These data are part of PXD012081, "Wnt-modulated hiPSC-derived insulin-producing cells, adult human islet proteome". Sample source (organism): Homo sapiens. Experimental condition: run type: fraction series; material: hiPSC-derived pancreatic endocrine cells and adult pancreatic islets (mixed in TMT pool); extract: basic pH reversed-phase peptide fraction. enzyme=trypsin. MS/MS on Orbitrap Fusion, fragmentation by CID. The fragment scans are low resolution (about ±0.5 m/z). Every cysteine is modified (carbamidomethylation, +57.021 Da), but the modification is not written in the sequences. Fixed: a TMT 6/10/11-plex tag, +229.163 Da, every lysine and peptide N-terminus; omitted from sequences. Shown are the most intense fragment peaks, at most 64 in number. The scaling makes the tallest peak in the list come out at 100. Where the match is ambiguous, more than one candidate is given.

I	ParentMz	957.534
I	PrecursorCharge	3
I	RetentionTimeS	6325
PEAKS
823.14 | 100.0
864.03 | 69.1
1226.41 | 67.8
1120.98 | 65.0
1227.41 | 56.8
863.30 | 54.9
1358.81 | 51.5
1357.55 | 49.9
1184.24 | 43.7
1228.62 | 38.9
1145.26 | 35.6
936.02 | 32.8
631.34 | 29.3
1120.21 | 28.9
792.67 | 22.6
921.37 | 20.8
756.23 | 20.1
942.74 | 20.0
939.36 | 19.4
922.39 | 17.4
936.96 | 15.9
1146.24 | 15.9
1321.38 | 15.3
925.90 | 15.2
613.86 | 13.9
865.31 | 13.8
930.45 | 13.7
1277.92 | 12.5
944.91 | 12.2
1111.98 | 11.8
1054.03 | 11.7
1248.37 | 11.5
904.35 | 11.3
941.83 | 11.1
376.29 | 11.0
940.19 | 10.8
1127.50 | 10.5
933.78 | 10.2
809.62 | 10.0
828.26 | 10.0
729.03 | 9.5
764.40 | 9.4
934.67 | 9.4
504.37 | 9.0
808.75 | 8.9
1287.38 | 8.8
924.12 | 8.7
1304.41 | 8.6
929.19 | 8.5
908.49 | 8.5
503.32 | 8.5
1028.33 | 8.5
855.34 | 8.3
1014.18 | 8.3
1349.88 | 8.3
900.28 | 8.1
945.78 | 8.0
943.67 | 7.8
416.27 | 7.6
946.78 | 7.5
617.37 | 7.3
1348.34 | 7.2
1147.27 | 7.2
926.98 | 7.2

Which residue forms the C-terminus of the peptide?
Lysine, K.

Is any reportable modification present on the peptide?
Negative.

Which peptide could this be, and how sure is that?
* SVSQPSNTDAAKPTYTFLQK - 99%

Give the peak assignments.
376.29  y_1
416.27  b_2
613.86  y_8 2+
617.37  y_3
631.34  b_4
764.40  y_4
823.14  b_12 2+
828.26  y_10 2+
863.30  y_11 2+
865.31  y_5
929.19  b_7
1028.33  y_6
1054.03  b_16 2+
1120.98  y_16 2+
1127.50  b_17 2+
1145.26  b_9
1146.24  b_9 iso1
1184.24  b_18 2+ or y_17 2+
1226.41  y_8
1227.41  y_8 iso1
1248.37  b_19 2+
1277.92  y_19 2+
1287.38  b_11

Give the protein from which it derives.
Sentrin-specific protease 7 (SENP7, Q9BQF6), residues 699 to 718.

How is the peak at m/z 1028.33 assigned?
The identity of the m/z 1028.33 peak is y_6: the last 6 residues (YTFLQK), charge 1+.